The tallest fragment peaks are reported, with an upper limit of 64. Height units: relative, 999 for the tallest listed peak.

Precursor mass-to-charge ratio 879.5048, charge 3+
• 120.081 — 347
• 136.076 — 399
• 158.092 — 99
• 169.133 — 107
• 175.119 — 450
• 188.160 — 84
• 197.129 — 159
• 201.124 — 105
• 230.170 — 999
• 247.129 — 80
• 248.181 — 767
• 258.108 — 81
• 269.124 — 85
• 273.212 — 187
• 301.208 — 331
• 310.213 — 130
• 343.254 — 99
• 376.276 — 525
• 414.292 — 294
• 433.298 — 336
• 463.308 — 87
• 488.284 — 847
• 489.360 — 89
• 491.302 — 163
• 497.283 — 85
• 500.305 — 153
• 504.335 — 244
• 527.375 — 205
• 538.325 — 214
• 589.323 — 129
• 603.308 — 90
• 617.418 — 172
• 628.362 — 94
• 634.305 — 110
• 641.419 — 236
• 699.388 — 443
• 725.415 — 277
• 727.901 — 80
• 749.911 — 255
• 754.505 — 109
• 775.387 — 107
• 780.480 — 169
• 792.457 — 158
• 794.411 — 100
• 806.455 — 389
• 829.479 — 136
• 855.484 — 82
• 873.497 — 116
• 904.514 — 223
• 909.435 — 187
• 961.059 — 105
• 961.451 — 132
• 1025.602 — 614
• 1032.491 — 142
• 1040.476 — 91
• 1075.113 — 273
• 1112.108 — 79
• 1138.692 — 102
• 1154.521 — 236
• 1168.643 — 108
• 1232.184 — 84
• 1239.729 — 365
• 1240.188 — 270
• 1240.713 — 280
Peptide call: [TMT6plex]-ALLNLSNGRNDTIPVLLDIAER
Posterior probability: 0.99
Other contenders: none close
Mods: a TMT 6/10/11-plex tag on the N-terminus; Calculated monoisotopic mass: 2635.4860 Da; Backbone bonds with an ion: 13 of 21; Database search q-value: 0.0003; From protein: Transient receptor potential cation channel subfamily V member 4 (TRPV4, Q9HBA0); Measured neutral mass: 2635.493 Da; Order taken from the database: S6-D11, P14-V15, I19-E21
Explained peaks: 158.09 -> y1-NH3, 169.13 -> int(PV-CO), 175.12 -> y1, 197.13 -> int(PV), 201.12 -> int(LS), 230.17 -> cleaved tag, 273.21 -> a1, 301.21 -> b1, 310.21 -> int(IPV), 414.29 -> b2, 488.28 -> y4, 527.38 -> b3, 538.33 -> int(PVLLD), 603.31 -> y5, 641.42 -> b4, 699.39 -> b11²⁺, 749.91 -> b12²⁺, 754.51 -> b5, 806.46 -> b13²⁺, 829.48 -> y7, 873.50 -> parent-H2O³⁺, 904.51 -> b15²⁺, 961.06 -> b16²⁺, 1025.60 -> y9, 1075.11 -> b18²⁺, 1112.11 -> y20²⁺, 1138.69 -> y10, 1168.64 -> y21²⁺, 1239.73 -> y11

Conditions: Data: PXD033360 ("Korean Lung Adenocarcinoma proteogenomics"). Species of origin: Homo sapiens. Recorded for this sample: material: lung tissue; clinical group: never-smoker lung adenocarcinoma without EGFR or ALK alteration; extract: tryptic peptides, high-pH reversed-phase fraction, global proteome; fraction: 18. The protein sample was treated with trypsin for digestion. The peptide ions were fragmented by HCD; the mass spectrometer was Q Exactive.